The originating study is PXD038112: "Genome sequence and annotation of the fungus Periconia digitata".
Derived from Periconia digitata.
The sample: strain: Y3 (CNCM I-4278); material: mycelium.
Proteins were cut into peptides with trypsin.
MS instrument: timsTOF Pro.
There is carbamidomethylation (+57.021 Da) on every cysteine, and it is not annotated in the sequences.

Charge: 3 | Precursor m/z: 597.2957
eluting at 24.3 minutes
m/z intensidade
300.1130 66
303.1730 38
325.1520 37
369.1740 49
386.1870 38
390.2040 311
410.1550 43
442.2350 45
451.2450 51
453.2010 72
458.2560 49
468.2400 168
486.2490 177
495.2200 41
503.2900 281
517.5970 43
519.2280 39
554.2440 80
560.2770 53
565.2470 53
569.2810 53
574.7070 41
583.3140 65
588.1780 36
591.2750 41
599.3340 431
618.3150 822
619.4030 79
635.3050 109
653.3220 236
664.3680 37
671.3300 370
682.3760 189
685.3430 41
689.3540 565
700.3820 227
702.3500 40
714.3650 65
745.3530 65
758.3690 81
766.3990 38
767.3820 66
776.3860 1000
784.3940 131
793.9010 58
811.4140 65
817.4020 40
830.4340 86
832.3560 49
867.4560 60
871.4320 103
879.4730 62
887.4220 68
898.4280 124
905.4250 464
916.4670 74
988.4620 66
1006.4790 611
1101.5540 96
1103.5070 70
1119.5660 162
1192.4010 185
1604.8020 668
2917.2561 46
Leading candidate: ANPSTTVITESADISQR (very high, 99%)
Calculated monoisotopic mass: 1788.8854 Da | Cleavages seen: 10 of 16 | Organism: Periconia digitata | Measured neutral mass: 1788.865 Da | Residues the ladder does not order: A1-N2, P3-V7, Q16-R17
Ions assigned:
303.1730	y2+ +QR
390.2040	y3+ +S
503.2900	y4+ +I
618.3150	y5+ +D
689.3540	y6+ +A
776.3860	y7+ +S
905.4250	y8+ +E
1006.4790	y9+ +T
1119.5660	y10+ +I
560.2770	y10++
1604.8020	y15+
671.3300	b7+
758.3690	y7-H2O+
887.4220	y8-H2O+
988.4620	y9-H2O+
495.2200	y9-NH3++
702.3500	y13-NH3++
793.9010	y15-H2O++
453.2010	b5-H2O+
554.2440	b6-H2O+
653.3220	b7-H2O+
766.3990	b8-H2O+
767.3820	b8-NH3+
867.4560	b9-H2O+
486.2490	int PSTTV
599.3340	int PSTTVI